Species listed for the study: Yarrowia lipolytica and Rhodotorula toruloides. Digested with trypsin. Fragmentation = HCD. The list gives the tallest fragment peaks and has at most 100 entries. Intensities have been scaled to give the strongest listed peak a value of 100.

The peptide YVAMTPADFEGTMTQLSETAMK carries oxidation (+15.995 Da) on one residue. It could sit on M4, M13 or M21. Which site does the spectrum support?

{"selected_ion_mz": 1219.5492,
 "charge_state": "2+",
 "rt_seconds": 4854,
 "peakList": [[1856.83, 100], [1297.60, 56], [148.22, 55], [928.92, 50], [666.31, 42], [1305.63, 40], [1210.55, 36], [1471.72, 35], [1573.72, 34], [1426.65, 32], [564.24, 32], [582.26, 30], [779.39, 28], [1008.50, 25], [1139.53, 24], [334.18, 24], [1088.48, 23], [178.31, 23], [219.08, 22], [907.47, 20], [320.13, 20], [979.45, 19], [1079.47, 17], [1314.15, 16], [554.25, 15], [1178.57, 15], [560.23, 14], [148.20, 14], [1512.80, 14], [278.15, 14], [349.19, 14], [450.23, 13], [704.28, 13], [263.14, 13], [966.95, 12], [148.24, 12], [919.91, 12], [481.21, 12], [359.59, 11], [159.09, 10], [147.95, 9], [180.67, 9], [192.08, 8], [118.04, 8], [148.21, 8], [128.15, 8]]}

The location is M4: YVAM[Oxidation]TPADFEGTMTQLSETAMK. y17²⁺ at 928.92, y12 at 1297.60 and y17 at 1856.83: consistent with M4, not with M13. Localization to M4 is in line with y17²⁺ at 928.92, y12 at 1297.60 and y17 at 1856.83; localization to M21 is not.

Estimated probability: 99%
Identified fragments: 1856.83: y17; 1297.60: y12; 928.92: y17²⁺; 666.31: y6; 1210.55: prec-H2O²⁺; 1573.72: y14; 1426.65: y13; 564.24: b5-H2O; 582.26: b5; 779.39: y7; 1008.50: y9; 1139.53: y10; 334.18: b3; 1088.48: y20²⁺; 219.08: internal-AM[Oxidation]; 907.47: y8; 320.13: internal-AM[Oxidation]T; 979.45: y18²⁺; 1079.47: y20-H2O²⁺; 560.23: internal-PADFE; 278.15: y2; 349.19: y3; 450.23: y4; 263.14: b2; 919.91: y17-H2O²⁺; 481.21: b4